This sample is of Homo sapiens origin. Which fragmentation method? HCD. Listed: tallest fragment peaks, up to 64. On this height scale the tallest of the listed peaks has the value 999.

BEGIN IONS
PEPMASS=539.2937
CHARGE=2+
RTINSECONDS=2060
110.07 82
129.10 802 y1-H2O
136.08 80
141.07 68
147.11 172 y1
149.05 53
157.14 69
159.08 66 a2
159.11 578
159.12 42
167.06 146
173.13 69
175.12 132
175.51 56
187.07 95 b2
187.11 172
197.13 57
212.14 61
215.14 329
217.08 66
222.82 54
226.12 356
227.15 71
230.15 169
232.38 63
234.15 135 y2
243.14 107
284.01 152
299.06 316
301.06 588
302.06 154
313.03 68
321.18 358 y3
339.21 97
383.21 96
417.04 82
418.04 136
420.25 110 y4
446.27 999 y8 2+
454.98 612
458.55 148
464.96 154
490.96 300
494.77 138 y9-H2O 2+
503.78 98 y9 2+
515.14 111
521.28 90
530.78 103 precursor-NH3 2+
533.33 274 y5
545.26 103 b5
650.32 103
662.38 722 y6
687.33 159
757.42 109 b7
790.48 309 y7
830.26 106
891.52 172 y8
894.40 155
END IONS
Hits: {"ADTKELVSSK": "very strong"}
Mods: none
Calculated monoisotopic mass: 1076.5714 Da
Precursor error: +1.4 ppm
Intensity explained: 42%
Bonds covered: 9 of 9
From protein: Perilipin-3 (PLIN3, O60664)
Residues: 119-128
Order not fixed by the main ion series: none